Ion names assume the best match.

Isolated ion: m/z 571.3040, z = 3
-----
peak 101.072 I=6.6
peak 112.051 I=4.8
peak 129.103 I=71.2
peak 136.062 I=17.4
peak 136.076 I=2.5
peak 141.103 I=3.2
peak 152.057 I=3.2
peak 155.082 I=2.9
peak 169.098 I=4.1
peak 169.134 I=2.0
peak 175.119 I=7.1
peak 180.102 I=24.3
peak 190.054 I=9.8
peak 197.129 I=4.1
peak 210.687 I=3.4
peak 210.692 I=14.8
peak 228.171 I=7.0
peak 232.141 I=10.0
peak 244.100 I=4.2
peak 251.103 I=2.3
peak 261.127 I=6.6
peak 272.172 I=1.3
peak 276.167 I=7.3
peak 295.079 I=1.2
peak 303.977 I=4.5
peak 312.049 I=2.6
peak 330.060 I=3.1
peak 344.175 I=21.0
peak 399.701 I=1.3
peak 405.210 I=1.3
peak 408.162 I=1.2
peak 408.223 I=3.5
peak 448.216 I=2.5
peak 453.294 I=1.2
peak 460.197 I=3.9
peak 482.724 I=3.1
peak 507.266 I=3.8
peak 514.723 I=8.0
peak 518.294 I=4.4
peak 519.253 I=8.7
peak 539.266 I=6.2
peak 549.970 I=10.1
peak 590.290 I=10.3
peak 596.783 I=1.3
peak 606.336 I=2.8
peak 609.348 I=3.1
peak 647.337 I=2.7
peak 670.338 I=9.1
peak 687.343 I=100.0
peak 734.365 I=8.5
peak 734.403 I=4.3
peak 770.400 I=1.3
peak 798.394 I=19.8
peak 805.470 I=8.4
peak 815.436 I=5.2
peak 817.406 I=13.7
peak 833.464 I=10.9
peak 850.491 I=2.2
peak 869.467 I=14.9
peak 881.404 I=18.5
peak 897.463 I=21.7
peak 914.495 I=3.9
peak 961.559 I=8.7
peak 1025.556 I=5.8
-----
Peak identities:
- immonium Q, 101.07
- int(PA-CO), 141.10
- int(PA), 169.10
- y1, 175.12
- b1, 190.05
- int(VK), 228.17
- y2, 232.14
- y7++, 344.18
- b6++, 399.70
- y8++, 408.22
- y4, 448.22
- b3, 460.20
- y5, 519.25
- p-CH4SO+++, 549.97
- y6, 590.29
- b5-CH4SO, 606.34
- b5, 670.34
- y7, 687.34
- a6, 770.40
- b6, 798.39
- y8, 815.44
- b7-CH4SO, 833.46
- a7, 869.47
- b7, 897.46
- b8-CH4SO, 961.56
- b8, 1025.56
Proposed peptide: (ac)-M(ox)NRPIQVKPAASEGR
Confidence: high, 99%
Modifications: acetylation on the N-terminus and oxidation on M1
Chemical formula: C71H122N24O23S
Calculated monoisotopic mass: 1710.8835 Da
Backbone bonds with an ion: 11 of 14
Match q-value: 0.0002
Likely interfering peptide: LM(ox)M(ox)SELETR (2+, m/z 571.27): b2 261.13, y2 276.17, y3 405.21, b3 408.16, y4 518.29, y5 647.34, y6 734.37, y7 881.40

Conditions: Organism of origin: Mus musculus. Conditions of this sample: material: brain hemisphere dissociated cells; genotype: wild type (R6/2 littermate); treatment: UV cross-linked (254 nm); extract: oligo(dT) pull-down of RNA-bound peptides; method: Q Exactive HF, C18 nanoLC, DDA. The digest was prepared with trypsin. The experiment used HCD for fragmentation.